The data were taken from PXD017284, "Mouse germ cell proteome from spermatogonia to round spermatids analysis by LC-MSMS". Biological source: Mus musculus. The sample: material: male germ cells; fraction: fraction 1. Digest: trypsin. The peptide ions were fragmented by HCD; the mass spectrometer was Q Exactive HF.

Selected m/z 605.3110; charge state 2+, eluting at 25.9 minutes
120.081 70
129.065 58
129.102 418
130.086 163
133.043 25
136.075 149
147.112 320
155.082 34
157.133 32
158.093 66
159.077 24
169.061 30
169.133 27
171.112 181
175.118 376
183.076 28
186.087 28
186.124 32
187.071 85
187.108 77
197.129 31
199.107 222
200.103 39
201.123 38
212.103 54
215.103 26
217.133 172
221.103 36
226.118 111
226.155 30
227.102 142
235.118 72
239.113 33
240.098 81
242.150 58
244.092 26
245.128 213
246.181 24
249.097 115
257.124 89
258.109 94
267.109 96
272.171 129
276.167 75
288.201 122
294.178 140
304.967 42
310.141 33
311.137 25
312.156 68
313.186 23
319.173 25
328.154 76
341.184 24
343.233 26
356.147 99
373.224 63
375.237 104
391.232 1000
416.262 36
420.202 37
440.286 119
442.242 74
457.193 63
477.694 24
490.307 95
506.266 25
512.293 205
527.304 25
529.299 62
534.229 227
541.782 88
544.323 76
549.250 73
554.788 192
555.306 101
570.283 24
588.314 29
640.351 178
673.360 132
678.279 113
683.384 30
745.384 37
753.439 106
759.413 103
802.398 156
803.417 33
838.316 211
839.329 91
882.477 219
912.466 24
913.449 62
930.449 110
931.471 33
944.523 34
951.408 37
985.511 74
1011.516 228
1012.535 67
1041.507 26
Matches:
1) TPEELQHSLR 0.99
Calculated monoisotopic mass: 1208.6149 Da
Error: -6.2 ppm
Bond coverage: 9 of 9
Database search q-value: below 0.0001
Neutral mass: 1208.607 Da
What each peak is:
m/z 175.118: y1
m/z 1011.516: y8
m/z 199.107: b2
m/z 882.477: y7
m/z 512.293: y4
m/z 554.788: y9(2+)
m/z 171.112: a2
m/z 640.351: y5
m/z 288.201: y2
m/z 753.439: y6
m/z 375.237: y3
m/z 356.147: internal-PEE
m/z 328.154: b3
m/z 158.093: y1-NH3
m/z 457.193: b4
m/z 310.141: b3-H2O
m/z 506.266: y8(2+)
m/z 570.283: b5